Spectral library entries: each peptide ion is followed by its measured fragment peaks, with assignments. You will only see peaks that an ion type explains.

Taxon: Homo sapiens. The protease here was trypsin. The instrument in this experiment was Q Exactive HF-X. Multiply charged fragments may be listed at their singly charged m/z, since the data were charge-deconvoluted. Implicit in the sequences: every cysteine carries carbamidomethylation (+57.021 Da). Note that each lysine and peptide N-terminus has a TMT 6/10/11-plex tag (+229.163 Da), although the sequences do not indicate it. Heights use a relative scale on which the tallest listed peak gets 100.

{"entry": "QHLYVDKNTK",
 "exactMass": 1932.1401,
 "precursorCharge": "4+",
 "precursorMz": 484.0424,
 "mz": [110.071, 136.076, 230.170, 248.147, 249.160, 277.155, 330.234, 358.229, 376.275, 467.293, 473.291, 477.323, 478.260, 495.288, 574.338, 580.377, 591.366, 608.372, 735.422, 743.440, 771.435, 931.598, 948.624, 985.529, 1046.624, 1063.651, 1145.698, 1162.719, 1308.759, 1325.783, 1438.866],
 "I": [23, 30, 30, 27, 5, 2, 10, 50, 9, 22, 1, 8, 1, 100, 2, 11, 8, 33, 1, 5, 8, 1, 41, 1, 3, 39, 4, 51, 4, 52, 7],
 "ion": ["imm H", "imm Y", "intact tag", "b2 2+", "int. LY-CO", "int. LY", "a1", "b1", "y1", "a2", "int. DK", "y2", "b2-NH3", "b2", "y3-NH3", "a3", "y3", "b3", "int. YVDK", "a4", "b4", "y4-NH3", "y4", "b6", "y5-NH3", "y5", "y6-NH3", "y6", "y7-NH3", "y7", "y8"]}
Reliability: high